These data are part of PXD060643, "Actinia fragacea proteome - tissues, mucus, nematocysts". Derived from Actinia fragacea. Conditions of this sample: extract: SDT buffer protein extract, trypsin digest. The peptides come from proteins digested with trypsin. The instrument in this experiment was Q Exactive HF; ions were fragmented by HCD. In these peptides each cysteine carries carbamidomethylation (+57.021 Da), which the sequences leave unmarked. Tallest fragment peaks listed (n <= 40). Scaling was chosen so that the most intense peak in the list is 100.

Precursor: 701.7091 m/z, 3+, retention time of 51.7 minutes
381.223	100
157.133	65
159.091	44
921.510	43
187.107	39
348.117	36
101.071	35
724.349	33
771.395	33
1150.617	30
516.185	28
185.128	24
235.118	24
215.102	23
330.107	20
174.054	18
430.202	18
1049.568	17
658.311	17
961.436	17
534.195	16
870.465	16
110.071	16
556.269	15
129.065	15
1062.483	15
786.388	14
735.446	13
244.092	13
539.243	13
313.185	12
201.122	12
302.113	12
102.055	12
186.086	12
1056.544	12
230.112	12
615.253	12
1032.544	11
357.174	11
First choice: AIQNELANVTQGEIQIPHK
Confidence in the match: 90%
Formula: C91H151N27O30
Monoisotopic mass: 2102.1120 Da
Error: -3.1 ppm
Share of listed intensity explained: 45%
Bonds covered: 8 of 18
Fragment matches: Imm-Q (101.071); Imm-E (102.055); Imm-H (110.071); a2 (157.133); b2 (185.128); b3 (313.185); int(NEL) (357.174); y3 (381.223); b5-NH3 (539.243); b5 (556.269); y6 (735.446); y8 (921.510); y9-NH3 (1032.544); y9 (1049.568); y10 (1150.617)